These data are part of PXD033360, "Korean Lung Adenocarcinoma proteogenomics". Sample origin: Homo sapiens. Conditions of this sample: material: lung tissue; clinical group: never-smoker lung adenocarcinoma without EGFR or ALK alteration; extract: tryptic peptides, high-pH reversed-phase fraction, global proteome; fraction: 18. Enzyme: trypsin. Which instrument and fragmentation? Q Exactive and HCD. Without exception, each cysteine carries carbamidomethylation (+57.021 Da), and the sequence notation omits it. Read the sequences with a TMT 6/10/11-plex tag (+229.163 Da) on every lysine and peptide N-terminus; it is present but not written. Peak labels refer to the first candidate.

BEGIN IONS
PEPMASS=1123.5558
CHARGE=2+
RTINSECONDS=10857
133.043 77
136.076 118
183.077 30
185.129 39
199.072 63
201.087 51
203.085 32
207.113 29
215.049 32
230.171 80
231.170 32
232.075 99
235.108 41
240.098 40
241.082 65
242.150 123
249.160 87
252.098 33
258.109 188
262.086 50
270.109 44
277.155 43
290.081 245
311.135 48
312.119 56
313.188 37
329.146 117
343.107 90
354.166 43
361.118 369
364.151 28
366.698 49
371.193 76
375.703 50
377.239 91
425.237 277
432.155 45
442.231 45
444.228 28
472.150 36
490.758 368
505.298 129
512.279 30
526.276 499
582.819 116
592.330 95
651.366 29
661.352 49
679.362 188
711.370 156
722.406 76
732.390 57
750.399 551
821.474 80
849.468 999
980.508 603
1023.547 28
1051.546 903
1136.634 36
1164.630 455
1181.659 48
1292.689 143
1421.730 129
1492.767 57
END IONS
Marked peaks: 231.170 y2; 377.239 b1; 505.298 b2; 592.330 b3; 679.362 b4; 750.399 b5; 849.468 b6; 980.508 b7; 1051.546 b8; 1164.630 b9; 1292.689 b10; 1421.730 b11; 1492.767 b12; 661.352 b4-H2O; 732.390 b5-H2O; 651.366 a4; 722.406 a5; 821.474 a6; 1023.547 a8; 1136.634 a9; 183.077 internal EA-H2O; 185.129 internal AL; 201.087 internal EA; 203.085 internal MA; 207.113 internal AY-CO; 232.075 internal AC; 235.108 internal AY; 240.098 internal QE-H2O; 242.150 internal LQ; 249.160 internal YL-CO; 258.109 internal QE; 262.086 internal CE-CO; 277.155 internal YL; 290.081 internal CE; 311.135 internal QEA-H2O; 313.188 internal ALQ; 329.146 internal QEA; 343.107 internal EAC-H2O; 361.118 internal EAC; 364.151 internal EAY; 371.193 internal LQE; 432.155 internal ACEA; 442.231 internal ALQE; 444.228 internal MALQ; 133.043 imm C(cam); 136.076 imm Y; 230.171 intact tag
Candidate: FQSSAVMALQEACEAYLV 99%
Molecular formula: C96[13C]4H157N22[15N]O31S2
Precursor error: +0.4 ppm
Explained intensity: 78%
Specificity: one end was not made by the enzyme